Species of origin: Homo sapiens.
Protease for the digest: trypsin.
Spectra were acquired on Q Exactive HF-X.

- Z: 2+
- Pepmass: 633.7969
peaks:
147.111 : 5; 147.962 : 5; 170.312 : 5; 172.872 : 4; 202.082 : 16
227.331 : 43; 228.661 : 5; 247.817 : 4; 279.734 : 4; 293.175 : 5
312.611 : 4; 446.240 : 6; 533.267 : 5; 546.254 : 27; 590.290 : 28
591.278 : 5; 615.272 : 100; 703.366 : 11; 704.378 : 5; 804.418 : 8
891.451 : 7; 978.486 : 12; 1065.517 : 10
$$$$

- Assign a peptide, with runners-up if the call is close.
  {"NSSSSTIGSPSSR": "very strong, 99%"}

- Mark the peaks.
  b2 202.082, y4 446.240, y5 533.267, y6 590.290, y7 703.366, y8 804.418, y9 891.451, y10 978.486, y11 1065.517

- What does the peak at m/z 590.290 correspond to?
  Assignment for m/z 590.290: y6, i.e. the last 6 residues (GSPSSR), charge 1+.

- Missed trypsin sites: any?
  Missed sites: 0.

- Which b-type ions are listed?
  b2.